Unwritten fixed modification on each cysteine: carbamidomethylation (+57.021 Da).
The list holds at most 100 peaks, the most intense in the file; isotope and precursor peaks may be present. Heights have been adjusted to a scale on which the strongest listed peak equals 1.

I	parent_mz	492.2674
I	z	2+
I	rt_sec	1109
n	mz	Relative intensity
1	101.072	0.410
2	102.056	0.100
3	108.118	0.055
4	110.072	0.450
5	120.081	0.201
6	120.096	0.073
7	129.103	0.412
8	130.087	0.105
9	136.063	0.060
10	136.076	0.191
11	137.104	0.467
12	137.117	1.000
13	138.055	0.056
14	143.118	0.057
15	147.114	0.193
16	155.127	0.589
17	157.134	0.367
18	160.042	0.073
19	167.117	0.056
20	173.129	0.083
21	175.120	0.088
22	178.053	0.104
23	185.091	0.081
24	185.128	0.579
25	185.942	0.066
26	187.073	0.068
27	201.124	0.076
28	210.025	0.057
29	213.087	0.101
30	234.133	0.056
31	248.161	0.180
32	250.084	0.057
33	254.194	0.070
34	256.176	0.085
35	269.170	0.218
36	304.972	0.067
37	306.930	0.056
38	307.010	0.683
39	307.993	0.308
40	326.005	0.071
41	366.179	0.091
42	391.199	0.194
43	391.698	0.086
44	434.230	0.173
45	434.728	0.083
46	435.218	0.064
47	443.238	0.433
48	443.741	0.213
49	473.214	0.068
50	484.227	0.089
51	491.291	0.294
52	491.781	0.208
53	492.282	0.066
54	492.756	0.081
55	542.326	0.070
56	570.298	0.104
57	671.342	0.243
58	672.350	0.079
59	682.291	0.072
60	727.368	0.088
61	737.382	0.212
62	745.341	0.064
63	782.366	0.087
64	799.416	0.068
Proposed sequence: LAQTSDVNK[+8.0142] 99%
Modified residues: a heavy SILAC label on K9
Calculated mass: 982.5175 Da
Mass error: +2.8 ppm
Intensity explained: 35%
Protein match: Rho GTPase-activating protein 17 (ARHGAP17, Q68EM7)
Position in protein: 385-393
Order not fixed by the main ion series: L1-A2, S5-V7
Interpreted peaks:
101.07	imm. Q
137.12	y1-H2O
155.13	y1
157.13	a2
167.12	b2-H2O
185.13	b2
269.17	y2
391.20	y7-H2O^2
391.70	y7-H2O^2 iso1
570.30	y5
671.34	y6
672.35	y6 iso1

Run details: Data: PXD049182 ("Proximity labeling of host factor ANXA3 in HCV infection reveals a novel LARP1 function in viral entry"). Sample conditions: organism: Homo sapiens; hepatitis C virus; strain: Huh7.5; material: cell lysate streptavidin pull-down; extract: biotinylated proteins, streptavidin enrichment, in-gel trypsin digest. Protein digestion was performed with trypsin. Fragmentation by HCD; spectra measured on Q Exactive.